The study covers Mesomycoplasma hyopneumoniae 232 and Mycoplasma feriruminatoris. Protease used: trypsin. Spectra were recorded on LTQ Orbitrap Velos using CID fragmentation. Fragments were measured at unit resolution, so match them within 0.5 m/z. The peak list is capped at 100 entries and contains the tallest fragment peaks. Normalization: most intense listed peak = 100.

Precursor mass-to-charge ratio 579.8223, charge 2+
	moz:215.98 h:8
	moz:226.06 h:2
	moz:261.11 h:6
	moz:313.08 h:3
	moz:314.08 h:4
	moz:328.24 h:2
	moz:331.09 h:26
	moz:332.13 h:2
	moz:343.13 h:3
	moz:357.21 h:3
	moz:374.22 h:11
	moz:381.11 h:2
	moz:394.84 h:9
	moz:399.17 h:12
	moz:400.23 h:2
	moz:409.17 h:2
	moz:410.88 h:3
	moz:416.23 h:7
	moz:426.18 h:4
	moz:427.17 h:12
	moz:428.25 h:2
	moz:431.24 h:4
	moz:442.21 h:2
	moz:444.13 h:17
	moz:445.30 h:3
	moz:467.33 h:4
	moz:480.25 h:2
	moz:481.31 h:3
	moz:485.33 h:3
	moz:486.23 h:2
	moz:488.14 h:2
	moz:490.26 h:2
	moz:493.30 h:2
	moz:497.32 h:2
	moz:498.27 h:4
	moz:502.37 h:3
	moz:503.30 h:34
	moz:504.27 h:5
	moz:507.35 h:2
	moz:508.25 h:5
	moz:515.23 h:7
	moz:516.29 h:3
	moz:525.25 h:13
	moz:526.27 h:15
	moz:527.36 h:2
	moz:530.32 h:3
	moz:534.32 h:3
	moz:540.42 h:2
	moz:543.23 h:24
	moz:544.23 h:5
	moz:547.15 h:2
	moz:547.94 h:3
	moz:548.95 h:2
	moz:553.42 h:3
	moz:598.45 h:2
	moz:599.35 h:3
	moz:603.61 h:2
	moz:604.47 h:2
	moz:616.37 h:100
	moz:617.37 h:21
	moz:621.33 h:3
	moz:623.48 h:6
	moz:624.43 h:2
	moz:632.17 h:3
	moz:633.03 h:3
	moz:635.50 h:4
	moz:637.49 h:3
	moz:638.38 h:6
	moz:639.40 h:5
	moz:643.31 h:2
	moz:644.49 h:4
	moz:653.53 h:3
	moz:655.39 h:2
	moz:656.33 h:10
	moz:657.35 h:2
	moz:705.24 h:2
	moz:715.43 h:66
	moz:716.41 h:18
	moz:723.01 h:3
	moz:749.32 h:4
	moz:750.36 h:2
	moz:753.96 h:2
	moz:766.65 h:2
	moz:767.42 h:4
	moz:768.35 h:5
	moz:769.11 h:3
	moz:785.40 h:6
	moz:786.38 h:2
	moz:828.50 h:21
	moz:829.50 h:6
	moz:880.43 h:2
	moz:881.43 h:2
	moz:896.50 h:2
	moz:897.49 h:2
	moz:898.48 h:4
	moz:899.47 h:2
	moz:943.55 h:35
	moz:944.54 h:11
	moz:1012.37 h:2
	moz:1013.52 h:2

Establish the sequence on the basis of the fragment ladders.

Charge 2+ and m/z 579.8223 put the neutral mass of the precursor at 1157.630 Da.

y series, C-terminal end first, starting from the mass of water plus a proton (19.018):
y2 261.11: +242.09 = a gap that could be E + L/I, or K/Q + N
y3 374.22: +113.11 = L/I
y4 503.30: +129.08 = E
y5 616.37: +113.07 = L/I
y6 715.43: +99.06 = V
y7 828.50: +113.07 = L/I
y8 943.55: +115.05 = D
Remainder from the last y ion to MH+: 215.09 = a gap that could be K/Q + S, or N + T

b series read N-terminus first; origin at a proton (1.007):
b2 215.98: +214.97 = a gap that could be K/Q + S, or N + T
b3 331.09: +115.11 = D
b4 444.13: +113.04 = L/I
b5 543.23: +99.10 = V
b6 656.33: +113.10 = L/I
b7 785.40: +129.07 = E
b8 898.48: +113.08 = L/I
From: last b ion; to: whole peptide (MH+ - H2O); difference: 242.15 = a gap that could be E + L/I, or K/Q + N

So far the sequence reads <gap 214.97>DLVLEL<gap 242.09>, with masses in place of the unread parts. L stands for leucine or isoleucine, which have the same mass.

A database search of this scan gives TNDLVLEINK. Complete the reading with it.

Gap 214.97 -> TN (215.091)
Gap 242.09 -> NK (242.138)
Total: 1157.629 Da calculated, 1157.630 Da from the precursor.

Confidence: firm
Ions assigned: 616.37 = y(5) | 715.43 = y(6) | 943.55 = y(8) | 503.30 = y(4) | 331.09 = b(3) | 543.23 = b(5) | 617.37 = y(5) iso1 | 828.50 = y(7) | 716.41 = y(6) iso1 | 444.13 = b(4) | 526.27 = b(5)-NH3 | 525.25 = b(5)-H2O | 427.17 = b(4)-NH3 | 374.22 = y(3) | 944.54 = y(8) iso1 | 656.33 = b(6) | 215.98 = b(2) | 515.23 = a(5) | 416.23 = a(4) | 638.38 = b(6)-H2O | 829.50 = y(7) iso1 | 261.11 = y(2) | 785.40 = b(7) | 504.27 = y(4) iso1 | 544.23 = b(5) iso1 | 768.35 = b(7)-NH3 | 426.18 = b(4)-H2O | 898.48 = b(8) | 314.08 = b(3)-NH3 | 767.42 = b(7)-H2O | 485.33 = y(4)-H2O | 313.08 = b(3)-H2O | 445.30 = b(4) iso1 | 599.35 = y(5)-NH3 | 357.21 = y(3)-NH3 | 881.43 = b(8)-NH3 | 657.35 = b(6) iso1 | 786.38 = b(7) iso1 | 899.47 = b(8) iso1 | 527.36 = b(5)-NH3 iso1 | 428.25 = b(4)-NH3 iso1